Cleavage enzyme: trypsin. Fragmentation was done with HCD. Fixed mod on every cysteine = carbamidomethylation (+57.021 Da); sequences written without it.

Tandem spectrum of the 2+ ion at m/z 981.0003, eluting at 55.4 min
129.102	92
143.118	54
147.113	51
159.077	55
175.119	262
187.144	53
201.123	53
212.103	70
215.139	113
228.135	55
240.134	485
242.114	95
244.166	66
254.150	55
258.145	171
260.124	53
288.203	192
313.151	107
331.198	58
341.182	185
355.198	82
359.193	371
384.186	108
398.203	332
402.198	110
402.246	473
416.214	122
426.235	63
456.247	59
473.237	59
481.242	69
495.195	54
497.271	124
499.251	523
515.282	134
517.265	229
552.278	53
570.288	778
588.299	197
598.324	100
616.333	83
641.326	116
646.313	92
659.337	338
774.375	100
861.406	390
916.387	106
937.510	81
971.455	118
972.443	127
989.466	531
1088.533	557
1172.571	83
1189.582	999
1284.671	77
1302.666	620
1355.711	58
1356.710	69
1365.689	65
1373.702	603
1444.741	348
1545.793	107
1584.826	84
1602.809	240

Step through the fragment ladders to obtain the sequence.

The uncharged mass of the precursor at m/z 981.0003 (2+) is 1959.986 Da.

Beginning at water plus a proton (19.018), read the y ions from the C-terminus:
y1 175.119: +156.101 = R
y2 288.203: +113.084 = L/I
y3 402.246: +114.043 = N
y5 646.313: +244.067 = maybe D + E; order not shown
y6 774.375: +128.062 = Q
y7 861.406: +87.031 = S
y8 989.466: +128.060 = Q
y9 1088.533: +99.067 = V
y10 1189.582: +101.049 = T
y11 1302.666: +113.084 = L/I
y12 1373.702: +71.036 = A
y14 1545.793: +172.091 = maybe A + T; order not shown
y15 1602.809: +57.016 = G
Mass difference, last y ion to MH+: 358.18 = unidentified residues

For the b series, read from the N-terminus and start from a proton (1.007):
b2 258.145: +257.138 = maybe E + K, or R + T; order not shown
b3 359.193: +101.048 = T
b4 416.214: +57.021 = G
b5 517.265: +101.051 = T
b6 588.299: +71.034 = A
b7 659.337: +71.038 = A
b? 1444.741: +785.404 = unidentified residues

b 1444.741 plus y 646.313 differs from the neutral mass plus two protons by 129.05 = E
b 1444.741 plus y 402.246 differs from the neutral mass plus two protons by 115.01 = D

So far the sequence reads [257.138 Da]TGTAALTVQSQEDNLR, with masses in place of the unread parts. L stands for leucine or isoleucine, which have the same mass.

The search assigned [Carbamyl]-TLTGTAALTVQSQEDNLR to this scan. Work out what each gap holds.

Gap 257.138 -> [Carbamyl]-TL (257.138)
Whole peptide: calculated 1959.986 Da, measured 1959.986.

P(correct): 0.99
Labelled peaks: 159.08 int(TG); 175.12 y1; 187.14 int(LT-CO); 201.12 int(TV); 215.14 int(LT); 228.14 int(VQ); 240.13 b2-H2O; 242.11 int(TGT-H2O); 258.15 b2; 260.12 int(TGT); 288.20 y2; 331.20 a3; 341.18 b3-H2O; 359.19 b3; 398.20 b4-H2O; 402.25 y3; 416.21 b4; 499.25 b5-H2O; 517.27 b5; 570.29 b6-H2O; 588.30 b6; 641.33 b7-H2O; 646.31 y5; 659.34 b7; 774.38 y6; 861.41 y7; 971.46 y8-H2O; 972.44 y8-NH3; 989.47 y8; 1088.53 y9; 1189.58 y10; 1302.67 y11; 1373.70 y12; 1444.74 b14; 1545.79 y14; 1602.81 y15